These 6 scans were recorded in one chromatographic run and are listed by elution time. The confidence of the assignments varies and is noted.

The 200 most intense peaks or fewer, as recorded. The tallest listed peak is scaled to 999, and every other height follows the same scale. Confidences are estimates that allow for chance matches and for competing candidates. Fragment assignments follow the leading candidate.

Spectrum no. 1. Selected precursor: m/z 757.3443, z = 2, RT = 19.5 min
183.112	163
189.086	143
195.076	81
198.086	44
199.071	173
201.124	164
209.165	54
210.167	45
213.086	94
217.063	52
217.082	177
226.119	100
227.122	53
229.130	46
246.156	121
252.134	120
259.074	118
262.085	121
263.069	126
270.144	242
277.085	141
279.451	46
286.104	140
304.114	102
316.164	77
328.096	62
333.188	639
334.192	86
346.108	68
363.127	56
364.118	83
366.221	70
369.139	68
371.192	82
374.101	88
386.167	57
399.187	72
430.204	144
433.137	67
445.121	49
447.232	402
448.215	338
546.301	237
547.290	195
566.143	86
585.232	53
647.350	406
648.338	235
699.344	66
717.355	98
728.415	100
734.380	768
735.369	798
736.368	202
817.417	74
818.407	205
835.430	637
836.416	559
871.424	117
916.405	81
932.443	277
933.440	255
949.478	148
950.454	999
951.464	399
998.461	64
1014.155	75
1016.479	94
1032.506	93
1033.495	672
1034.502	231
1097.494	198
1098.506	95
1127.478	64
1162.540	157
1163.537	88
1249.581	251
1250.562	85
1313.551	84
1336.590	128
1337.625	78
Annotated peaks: 183.11 -> b2-H2O, 189.09 -> internal TS, 199.07 -> internal SE-H2O, 201.12 -> b2, 217.08 -> internal SE, 229.13 -> y2-NH3, 246.16 -> y2, 259.07 -> internal EM[Oxidation]-H2O, 263.07 -> internal M[Oxidation]N[Deamidated], 270.14 -> b3-H2O, 277.09 -> internal EM[Oxidation], 286.10 -> internal SSE-H2O, 304.11 -> internal SSE, 316.16 -> y3-NH3, 333.19 -> y3, 334.19 -> y3 M+1, 346.11 -> internal SEM[Oxidation]-H2O, 364.12 -> internal SEM[Oxidation], 399.19 -> b4-H2O, 430.20 -> y4-NH3, 447.23 -> y4, 546.30 -> y5, 647.35 -> y6, 717.36 -> y7-NH3, 734.38 -> y7, 817.42 -> y8-H2O, 818.41 -> y8-NH3, 835.43 -> y8, 932.44 -> y9-H2O, 933.44 -> y9-H2O M+1, 950.45 -> y9, 951.46 -> y9 M+1, 1033.50 -> y10-CH4SO, 1034.50 -> y10-CH4SO M+1, 1097.49 -> y10, 1098.51 -> y10 M+1, 1162.54 -> y11-CH4SO, 1163.54 -> y11-CH4SO M+1
Call: LSSEM[Oxidation]N[Deamidated]TSTVNSAR (probable)

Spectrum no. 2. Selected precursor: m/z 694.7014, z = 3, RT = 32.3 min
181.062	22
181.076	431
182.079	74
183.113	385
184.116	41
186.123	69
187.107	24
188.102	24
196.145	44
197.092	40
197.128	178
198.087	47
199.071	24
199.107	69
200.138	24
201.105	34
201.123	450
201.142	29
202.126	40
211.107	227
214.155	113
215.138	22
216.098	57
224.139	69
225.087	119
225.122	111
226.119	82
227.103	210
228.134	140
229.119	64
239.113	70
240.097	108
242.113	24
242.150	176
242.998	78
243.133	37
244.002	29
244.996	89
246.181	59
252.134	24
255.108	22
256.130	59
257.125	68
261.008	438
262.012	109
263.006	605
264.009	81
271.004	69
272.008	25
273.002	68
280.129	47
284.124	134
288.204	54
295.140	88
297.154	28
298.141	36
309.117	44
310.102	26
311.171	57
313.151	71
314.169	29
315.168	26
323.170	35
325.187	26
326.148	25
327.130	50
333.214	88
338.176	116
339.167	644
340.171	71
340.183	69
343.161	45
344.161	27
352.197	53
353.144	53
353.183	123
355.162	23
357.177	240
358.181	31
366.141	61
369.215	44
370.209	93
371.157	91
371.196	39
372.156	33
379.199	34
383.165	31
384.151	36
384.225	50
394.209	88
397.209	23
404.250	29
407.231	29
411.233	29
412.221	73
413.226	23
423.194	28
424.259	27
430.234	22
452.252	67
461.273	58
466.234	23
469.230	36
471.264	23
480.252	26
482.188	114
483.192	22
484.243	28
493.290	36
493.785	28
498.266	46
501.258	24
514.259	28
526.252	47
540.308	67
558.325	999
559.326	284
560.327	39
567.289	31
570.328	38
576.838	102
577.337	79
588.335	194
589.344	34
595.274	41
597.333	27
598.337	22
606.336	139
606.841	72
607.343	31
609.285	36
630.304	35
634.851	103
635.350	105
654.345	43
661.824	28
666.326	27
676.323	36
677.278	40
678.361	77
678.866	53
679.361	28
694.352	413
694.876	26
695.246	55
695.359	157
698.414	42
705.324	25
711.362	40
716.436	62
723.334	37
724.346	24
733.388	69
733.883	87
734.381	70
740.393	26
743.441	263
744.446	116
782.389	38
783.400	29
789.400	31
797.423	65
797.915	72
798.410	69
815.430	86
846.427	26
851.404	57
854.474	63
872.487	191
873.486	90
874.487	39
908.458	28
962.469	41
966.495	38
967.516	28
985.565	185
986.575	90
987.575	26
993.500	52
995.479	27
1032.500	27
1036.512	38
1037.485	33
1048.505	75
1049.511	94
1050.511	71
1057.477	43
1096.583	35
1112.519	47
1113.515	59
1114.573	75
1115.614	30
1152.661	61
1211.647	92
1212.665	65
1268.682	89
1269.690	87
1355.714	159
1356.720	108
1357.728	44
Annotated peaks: nothing assigned
Call: unidentified

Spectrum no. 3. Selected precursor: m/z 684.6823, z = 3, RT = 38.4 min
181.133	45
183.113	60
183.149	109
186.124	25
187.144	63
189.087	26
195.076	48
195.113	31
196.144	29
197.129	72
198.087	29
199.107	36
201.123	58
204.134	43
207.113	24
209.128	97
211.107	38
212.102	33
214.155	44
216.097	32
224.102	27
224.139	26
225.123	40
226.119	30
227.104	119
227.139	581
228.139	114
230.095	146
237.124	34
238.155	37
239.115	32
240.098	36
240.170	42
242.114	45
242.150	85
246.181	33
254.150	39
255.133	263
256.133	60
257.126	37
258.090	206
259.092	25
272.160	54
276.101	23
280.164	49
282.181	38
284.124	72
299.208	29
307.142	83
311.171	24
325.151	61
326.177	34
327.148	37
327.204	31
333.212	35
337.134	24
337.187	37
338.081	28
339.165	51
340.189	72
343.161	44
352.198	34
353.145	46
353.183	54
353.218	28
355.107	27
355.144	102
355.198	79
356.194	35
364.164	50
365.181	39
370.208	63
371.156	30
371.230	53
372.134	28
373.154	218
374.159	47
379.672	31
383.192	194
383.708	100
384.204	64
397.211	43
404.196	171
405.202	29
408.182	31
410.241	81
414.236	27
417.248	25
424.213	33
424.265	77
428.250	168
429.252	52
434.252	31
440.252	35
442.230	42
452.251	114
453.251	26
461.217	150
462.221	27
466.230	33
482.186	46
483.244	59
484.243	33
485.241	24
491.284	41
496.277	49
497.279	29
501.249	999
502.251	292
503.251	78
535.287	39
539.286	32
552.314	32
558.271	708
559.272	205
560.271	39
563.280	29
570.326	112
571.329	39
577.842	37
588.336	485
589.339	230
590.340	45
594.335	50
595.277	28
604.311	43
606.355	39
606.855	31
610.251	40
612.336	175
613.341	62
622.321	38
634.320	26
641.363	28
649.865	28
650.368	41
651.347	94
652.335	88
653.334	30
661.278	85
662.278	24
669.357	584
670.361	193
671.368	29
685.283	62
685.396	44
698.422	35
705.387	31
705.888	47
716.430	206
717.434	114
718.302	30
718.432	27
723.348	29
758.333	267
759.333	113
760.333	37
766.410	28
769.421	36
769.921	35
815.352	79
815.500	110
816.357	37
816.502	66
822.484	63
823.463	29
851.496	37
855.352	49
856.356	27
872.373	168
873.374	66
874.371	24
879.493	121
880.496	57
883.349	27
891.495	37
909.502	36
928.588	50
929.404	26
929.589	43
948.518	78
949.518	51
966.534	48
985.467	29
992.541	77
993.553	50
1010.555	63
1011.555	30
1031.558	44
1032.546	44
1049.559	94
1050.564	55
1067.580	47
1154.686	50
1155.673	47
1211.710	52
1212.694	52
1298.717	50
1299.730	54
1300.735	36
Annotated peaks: 186.12 -> b1, 224.10 -> internal PSG-H2O, 242.11 -> internal PSG, 254.15 -> b4-H2O²⁺, 282.18 -> b2-NH3, 299.21 -> b2, 307.14 -> y2, 326.18 -> b6-H2O²⁺, 339.17 -> internal PSGP, 340.19 -> internal LEP, 355.14 -> internal PC[Carbamidomethyl]P, 355.20 -> internal SGPI, 371.16 -> y6-NH3²⁺, 372.13 -> internal NPC[Carbamidomethyl], 379.67 -> y6²⁺, 383.71 -> b7²⁺, 404.20 -> y3, 405.20 -> y3 M+1, 410.24 -> b3-H2O, 428.25 -> b3, 429.25 -> b3 M+1, 440.25 -> b8²⁺, 452.25 -> internal PSGPI, 453.25 -> internal PSGPI M+1, 501.25 -> y4, 502.25 -> y4 M+1, 503.25 -> y4 M+2, 539.29 -> internal PSGPIS, 612.34 -> b5, 613.34 -> b5 M+1, 641.36 -> a6, 651.35 -> b6-H2O, 652.34 -> b6-NH3, 653.33 -> b6-NH3 M+1, 661.28 -> y5, 662.28 -> y5 M+1, 669.36 -> b6, 670.36 -> b6 M+1, 671.37 -> b6 M+2, 758.33 -> y6, 759.33 -> y6 M+1, 760.33 -> y6 M+2, 766.41 -> b7, 851.50 -> a8, 855.35 -> y7-NH3, 856.36 -> y7-NH3 M+1, 872.37 -> y7, 873.37 -> y7 M+1, 874.37 -> y7 M+2, 879.49 -> b8, 880.50 -> b8 M+1, 948.52 -> b9-H2O, 949.52 -> b9-H2O M+1, 966.53 -> b9, 985.47 -> y8, 1049.56 -> b10-H2O, 1050.56 -> b10-H2O M+1, 1067.58 -> b10
Call: [Carbamidomethyl]-KLEPSGPISTINPC[Carbamidomethyl]PPC[Carbamidomethyl]K (outside chance); alternatively K[Carbamidomethyl]LEPSGPISTINPC[Carbamidomethyl]PPC[Carbamidomethyl]K (outside chance)

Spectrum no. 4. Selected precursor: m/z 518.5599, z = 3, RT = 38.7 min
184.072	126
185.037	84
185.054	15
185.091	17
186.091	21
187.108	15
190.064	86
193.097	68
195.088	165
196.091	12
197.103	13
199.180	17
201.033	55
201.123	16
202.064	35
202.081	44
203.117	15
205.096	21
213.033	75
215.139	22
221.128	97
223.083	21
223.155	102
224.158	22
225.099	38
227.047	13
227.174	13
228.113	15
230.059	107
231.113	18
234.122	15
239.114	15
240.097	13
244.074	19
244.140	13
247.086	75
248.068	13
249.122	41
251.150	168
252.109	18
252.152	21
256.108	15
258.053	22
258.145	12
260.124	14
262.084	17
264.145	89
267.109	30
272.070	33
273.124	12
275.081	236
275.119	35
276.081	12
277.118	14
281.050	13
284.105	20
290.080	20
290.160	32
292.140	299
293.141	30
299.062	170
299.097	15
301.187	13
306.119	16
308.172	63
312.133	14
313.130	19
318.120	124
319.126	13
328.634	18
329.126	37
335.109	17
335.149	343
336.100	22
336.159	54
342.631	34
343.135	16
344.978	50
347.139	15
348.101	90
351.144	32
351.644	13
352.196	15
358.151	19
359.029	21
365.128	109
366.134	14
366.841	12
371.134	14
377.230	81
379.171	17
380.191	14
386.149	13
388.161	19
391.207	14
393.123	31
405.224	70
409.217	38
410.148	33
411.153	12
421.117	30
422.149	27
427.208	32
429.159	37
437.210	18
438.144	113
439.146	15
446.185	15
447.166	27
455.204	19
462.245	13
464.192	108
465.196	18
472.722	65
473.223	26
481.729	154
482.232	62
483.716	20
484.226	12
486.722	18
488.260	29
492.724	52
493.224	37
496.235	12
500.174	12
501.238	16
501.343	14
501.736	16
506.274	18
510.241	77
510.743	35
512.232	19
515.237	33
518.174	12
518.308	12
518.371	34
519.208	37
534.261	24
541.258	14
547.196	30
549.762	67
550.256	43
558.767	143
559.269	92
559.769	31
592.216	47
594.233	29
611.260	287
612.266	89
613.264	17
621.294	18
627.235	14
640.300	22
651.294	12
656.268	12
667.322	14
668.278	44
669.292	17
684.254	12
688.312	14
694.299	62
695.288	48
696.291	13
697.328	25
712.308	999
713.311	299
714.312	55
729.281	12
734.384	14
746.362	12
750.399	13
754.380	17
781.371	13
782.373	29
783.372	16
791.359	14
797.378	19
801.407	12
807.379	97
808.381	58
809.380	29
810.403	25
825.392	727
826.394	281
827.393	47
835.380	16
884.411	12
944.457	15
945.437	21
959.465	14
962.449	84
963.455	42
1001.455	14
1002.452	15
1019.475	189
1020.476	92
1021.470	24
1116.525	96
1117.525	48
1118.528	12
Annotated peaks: 190.06 -> a1, 195.09 -> internal GH, 196.09 -> internal GH M+1, 215.14 -> internal LT, 221.13 -> internal TF-CO, 223.16 -> internal HL-CO, 224.16 -> internal HL-CO M+1, 231.11 -> internal TF-H2O, 247.09 -> a2, 249.12 -> internal TF, 251.15 -> internal HL, 252.15 -> internal HL M+1, 262.08 -> internal EC[Carbamidomethyl]-CO, 272.07 -> internal EC[Carbamidomethyl]-H2O, 275.08 -> b2, 277.12 -> internal FE, 290.08 -> internal EC[Carbamidomethyl], 292.14 -> internal PGH, 293.14 -> internal PGH M+1, 308.17 -> internal GHL, 318.12 -> y2-NH3, 319.13 -> y2-NH3 M+1, 335.15 -> y2, 352.20 -> internal HLT, 405.22 -> internal PGHL, 409.22 -> internal GHLT, 410.15 -> a3, 411.15 -> a3 M+1, 438.14 -> b3, 439.15 -> b3 M+1, 446.19 -> y3-H2O, 447.17 -> y3-NH3, 455.20 -> internal YPGH, 464.19 -> y3, 465.20 -> y3 M+1, 472.72 -> y7-H2O²⁺, 473.22 -> y7-H2O²⁺ M+1, 481.73 -> y7²⁺, 482.23 -> y7²⁺ M+1, 501.24 -> y8-H2O²⁺, 501.74 -> y8-H2O²⁺ M+1, 506.27 -> internal PGHLT, 510.24 -> y8²⁺, 510.74 -> y8²⁺ M+1, 549.76 -> y9-H2O²⁺, 550.26 -> y9-NH3²⁺, 558.77 -> y9²⁺, 559.27 -> y9²⁺ M+1, 559.77 -> y9²⁺ M+2, 592.22 -> b5, 594.23 -> y4-NH3, 611.26 -> y4, 612.27 -> y4 M+1, 613.26 -> y4 M+2, 640.30 -> y10²⁺, 694.30 -> y5-H2O, 695.29 -> y5-NH3, 696.29 -> y5-NH3 M+1, 712.31 -> y5, 713.31 -> y5 M+1, 714.31 -> y5 M+2, 729.28 -> b6, 807.38 -> y6-H2O, 808.38 -> y6-H2O M+1, 809.38 -> y6-H2O M+2, 825.39 -> y6, 826.39 -> y6 M+1, 827.39 -> y6 M+2, 962.45 -> y7, 963.46 -> y7 M+1, 1001.46 -> y8-H2O, 1002.45 -> y8-NH3, 1019.48 -> y8, 1020.48 -> y8 M+1, 1116.53 -> y9, 1117.53 -> y9 M+1, 1118.53 -> y9 M+2
Call: [Carbamidomethyl]-C[Carbamidomethyl]GYPGHLTFEC[Carbamidomethyl]R (favoured)

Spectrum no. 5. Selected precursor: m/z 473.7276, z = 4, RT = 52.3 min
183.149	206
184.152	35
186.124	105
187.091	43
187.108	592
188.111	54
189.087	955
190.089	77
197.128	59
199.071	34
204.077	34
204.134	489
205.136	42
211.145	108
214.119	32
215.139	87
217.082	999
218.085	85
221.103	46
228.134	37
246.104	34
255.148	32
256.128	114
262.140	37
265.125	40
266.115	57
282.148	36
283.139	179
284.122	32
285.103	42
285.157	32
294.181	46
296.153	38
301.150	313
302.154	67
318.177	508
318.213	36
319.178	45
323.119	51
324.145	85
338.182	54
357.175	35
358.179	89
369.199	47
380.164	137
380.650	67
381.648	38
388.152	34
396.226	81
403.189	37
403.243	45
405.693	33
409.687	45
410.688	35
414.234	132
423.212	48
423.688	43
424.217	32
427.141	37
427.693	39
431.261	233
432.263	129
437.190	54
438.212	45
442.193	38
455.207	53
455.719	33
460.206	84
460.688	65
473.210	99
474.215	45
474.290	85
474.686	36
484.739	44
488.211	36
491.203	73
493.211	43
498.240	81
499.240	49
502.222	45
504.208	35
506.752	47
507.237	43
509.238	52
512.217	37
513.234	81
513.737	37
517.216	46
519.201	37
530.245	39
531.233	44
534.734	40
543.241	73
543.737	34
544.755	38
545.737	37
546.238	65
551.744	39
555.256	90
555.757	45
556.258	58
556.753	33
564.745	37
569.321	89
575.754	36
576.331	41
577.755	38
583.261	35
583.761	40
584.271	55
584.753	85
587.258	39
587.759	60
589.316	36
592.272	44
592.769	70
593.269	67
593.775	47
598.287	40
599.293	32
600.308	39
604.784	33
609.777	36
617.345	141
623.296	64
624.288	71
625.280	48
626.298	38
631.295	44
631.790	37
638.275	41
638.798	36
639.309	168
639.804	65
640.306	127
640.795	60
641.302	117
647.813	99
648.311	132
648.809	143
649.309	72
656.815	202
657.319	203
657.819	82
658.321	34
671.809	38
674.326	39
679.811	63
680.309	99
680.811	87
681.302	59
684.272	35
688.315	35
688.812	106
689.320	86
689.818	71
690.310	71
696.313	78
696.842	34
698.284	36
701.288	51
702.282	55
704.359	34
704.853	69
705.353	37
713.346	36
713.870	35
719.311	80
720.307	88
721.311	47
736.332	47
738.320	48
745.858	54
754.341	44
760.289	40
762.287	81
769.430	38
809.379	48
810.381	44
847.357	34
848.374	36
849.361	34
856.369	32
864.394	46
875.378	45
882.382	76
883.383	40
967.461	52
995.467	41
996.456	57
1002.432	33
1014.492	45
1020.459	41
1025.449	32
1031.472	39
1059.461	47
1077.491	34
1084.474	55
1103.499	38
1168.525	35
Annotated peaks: 186.12 -> y2-H2O, 187.11 -> b2, 188.11 -> b2 M+1, 204.13 -> y2, 205.14 -> y2 M+1, 256.13 -> b3-H2O, 285.16 -> internal LNG, 301.15 -> y3-NH3, 302.15 -> y3-NH3 M+1, 318.18 -> y3, 319.18 -> y3 M+1, 358.18 -> internal PIM[Oxidation], 403.19 -> b4, 414.23 -> y4-NH3, 431.26 -> y4, 432.26 -> y4 M+1, 583.76 -> y9²⁺, 600.31 -> y5-NH3, 617.35 -> y5, 623.30 -> internal PIM[Oxidation]HQ, 631.30 -> y10-H2O²⁺, 638.28 -> b11²⁺, 679.81 -> y11-H2O²⁺, 680.31 -> y11-NH3²⁺, 680.81 -> y11-NH3²⁺ M+1, 688.81 -> y11²⁺, 736.33 -> y6-H2O, 754.34 -> y6, 864.39 -> y7-H2O, 1002.43 -> y8-NH3
Call: SVSELPIM[Oxidation]HQDWLNGK with a sodium ion in place of a proton (+21.982 Da); the site is not settled (uncertain)

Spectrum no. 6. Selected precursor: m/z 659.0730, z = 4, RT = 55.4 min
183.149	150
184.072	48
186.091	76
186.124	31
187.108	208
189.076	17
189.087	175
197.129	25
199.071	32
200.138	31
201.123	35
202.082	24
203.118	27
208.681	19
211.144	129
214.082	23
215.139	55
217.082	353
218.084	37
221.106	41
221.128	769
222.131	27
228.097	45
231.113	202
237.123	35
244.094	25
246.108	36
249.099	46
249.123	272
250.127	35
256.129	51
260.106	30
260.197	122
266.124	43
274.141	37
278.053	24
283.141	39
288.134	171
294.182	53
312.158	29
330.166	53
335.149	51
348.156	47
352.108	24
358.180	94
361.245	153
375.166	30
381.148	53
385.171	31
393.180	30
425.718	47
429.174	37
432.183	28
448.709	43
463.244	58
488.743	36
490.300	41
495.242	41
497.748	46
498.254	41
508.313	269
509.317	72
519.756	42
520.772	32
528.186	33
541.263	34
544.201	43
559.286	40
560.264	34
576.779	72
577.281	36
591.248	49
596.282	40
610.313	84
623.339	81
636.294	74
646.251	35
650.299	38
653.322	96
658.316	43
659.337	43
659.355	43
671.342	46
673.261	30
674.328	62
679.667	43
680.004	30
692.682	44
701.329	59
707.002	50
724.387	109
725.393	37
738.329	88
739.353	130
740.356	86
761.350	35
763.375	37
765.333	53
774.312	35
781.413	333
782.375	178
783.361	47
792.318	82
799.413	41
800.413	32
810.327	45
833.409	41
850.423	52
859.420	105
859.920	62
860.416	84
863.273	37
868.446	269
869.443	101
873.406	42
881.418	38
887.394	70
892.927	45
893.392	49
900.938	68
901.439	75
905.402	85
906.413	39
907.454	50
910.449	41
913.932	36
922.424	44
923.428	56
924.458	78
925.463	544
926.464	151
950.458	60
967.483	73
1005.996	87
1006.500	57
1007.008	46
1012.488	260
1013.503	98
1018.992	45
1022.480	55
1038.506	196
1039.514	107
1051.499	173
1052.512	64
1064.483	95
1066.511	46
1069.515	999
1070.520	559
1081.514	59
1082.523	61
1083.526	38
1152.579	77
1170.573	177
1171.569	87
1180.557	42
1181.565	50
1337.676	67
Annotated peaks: nothing assigned
Call: unidentified

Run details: Enzyme: trypsin. Instrument and fragmentation method: Q Exactive, HCD.